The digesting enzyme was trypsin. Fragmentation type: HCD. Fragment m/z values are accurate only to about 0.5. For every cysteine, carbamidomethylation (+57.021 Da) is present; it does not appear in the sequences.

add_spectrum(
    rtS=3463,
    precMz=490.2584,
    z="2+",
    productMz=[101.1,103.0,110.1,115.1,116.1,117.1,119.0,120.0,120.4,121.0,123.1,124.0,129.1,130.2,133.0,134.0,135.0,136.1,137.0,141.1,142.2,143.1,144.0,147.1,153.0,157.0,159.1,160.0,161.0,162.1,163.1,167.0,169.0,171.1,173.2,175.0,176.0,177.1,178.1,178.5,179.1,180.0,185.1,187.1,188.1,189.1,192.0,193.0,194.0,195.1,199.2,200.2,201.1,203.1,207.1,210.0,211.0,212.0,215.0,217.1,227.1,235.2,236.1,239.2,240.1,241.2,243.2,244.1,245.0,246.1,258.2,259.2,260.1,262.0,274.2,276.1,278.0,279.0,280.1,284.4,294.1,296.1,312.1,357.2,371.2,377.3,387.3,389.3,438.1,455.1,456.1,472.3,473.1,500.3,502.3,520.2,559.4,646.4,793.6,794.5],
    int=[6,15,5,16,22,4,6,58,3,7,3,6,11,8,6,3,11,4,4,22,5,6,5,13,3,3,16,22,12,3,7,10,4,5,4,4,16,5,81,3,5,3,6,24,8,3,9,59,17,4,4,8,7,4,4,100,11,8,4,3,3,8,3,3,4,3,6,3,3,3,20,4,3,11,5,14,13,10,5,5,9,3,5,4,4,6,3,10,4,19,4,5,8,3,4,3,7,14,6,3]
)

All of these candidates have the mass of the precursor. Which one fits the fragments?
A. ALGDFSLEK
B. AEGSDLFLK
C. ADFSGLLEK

C, namely ADFSGLLEK. Matches among the b and y ions: 7 for A, 6 for B and 10 for C.

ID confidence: 99%
What each peak is: 120.0 (immonium F), 129.1 (y1-H2O+), 147.1 (y1+), 159.1 (a2+), 169.0 (b2-H2O+), 187.1 (b2+), 258.2 (y2-H2O+), 276.1 (y2+), 389.3 (y3+), 502.3 (y4+), 559.4 (y5+), 646.4 (y6+)